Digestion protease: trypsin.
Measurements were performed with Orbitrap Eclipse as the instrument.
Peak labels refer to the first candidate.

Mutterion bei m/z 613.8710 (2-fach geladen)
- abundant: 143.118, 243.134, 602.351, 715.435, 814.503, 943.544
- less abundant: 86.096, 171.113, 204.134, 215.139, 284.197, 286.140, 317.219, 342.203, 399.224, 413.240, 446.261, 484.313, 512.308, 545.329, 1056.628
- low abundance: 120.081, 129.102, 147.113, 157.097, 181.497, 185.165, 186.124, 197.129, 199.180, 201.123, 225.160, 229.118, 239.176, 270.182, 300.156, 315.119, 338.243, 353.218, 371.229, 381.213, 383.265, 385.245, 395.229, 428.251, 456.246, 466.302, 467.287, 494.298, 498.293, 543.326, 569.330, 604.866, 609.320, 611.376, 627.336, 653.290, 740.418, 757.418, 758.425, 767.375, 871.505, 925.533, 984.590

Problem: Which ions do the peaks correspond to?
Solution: {"immonium L/I": 86.096, "y1-H2O": 129.102, "a2": 143.118, "y1": 147.113, "int(GV)": 157.097, "b2": 171.113, "y2-H2O": 186.124, "int(EV-CO)": 201.123, "y2": 204.134, "int(LE-CO)": 215.139, "int(EV)": 229.118, "int(LE)": 243.134, "int(VIG)": 270.182, "b3": 284.197, "int(GVE)": 286.140, "int(EIG)": 300.156, "y3": 317.219, "int(LEV)": 342.203, "a4": 385.245, "b4-H2O": 395.229, "int(EVIG)": 399.224, "b4": 413.240, "y4-H2O": 428.251, "y4": 446.261, "a5": 484.313, "b5-H2O": 494.298, "b5": 512.308, "y5": 545.329, "y6": 602.351, "precursor-H2O 2+": 604.866, "y7": 715.435, "y8": 814.503, "y9-H2O": 925.533, "y9": 943.544, "y10": 1056.628}

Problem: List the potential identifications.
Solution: GILEVIGVEIGK
Match confidence: very high
Alternative assignments: nothing close

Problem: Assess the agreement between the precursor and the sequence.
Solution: We calculate m/z 613.8714, so the error is -0.6 ppm.

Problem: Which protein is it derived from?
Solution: Uncharacterized protein (KIW84_034414, A0A9D5B4C4, Pisum sativum), residues 103 to 114.

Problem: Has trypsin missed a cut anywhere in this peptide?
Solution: Missed sites: 0.

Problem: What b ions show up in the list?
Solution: b2, b3, b4 and b5.